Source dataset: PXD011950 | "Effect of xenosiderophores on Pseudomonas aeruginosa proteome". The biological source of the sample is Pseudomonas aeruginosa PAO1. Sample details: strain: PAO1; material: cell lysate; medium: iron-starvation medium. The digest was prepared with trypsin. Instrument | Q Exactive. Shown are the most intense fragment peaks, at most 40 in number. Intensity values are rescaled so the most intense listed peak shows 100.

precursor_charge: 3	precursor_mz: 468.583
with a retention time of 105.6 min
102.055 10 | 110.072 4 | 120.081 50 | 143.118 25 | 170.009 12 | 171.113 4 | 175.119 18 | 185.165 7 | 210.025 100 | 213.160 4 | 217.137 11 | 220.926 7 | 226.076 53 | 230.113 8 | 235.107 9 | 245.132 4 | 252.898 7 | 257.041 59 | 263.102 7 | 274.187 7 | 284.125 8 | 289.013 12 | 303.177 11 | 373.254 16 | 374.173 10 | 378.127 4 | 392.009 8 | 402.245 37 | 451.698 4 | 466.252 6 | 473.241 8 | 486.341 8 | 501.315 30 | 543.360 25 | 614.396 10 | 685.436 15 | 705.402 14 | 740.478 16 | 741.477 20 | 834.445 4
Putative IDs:
#1 MLEVPEGFVVQR, near certain, 99%
Explained intensity: 33%
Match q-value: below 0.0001
From protein: 2-oxoglutarate dehydrogenase E1 component (sucA, Q9I3D3)
Organism: Pseudomonas aeruginosa
Order not fixed by the main ion series: M1-L2, G7-F8
Annotation: 102.055 -> immonium E; 120.081 -> immonium F; 175.119 -> y1; 217.137 -> a2; 245.132 -> b2; 284.125 -> int(PEG); 303.177 -> y2; 374.173 -> b3; 402.245 -> y3; 466.252 -> y8 2+; 473.241 -> b4; 501.315 -> y4; 705.402 -> y6; 834.445 -> y7
Probable co-eluting peptide: VLTQFEAAGLVVR (3+, m/z 468.27): 213.160 -> b2; 274.187 -> y2; 373.254 -> y3; 486.341 -> y4; 543.360 -> y5; 614.396 -> y6; 685.436 -> y7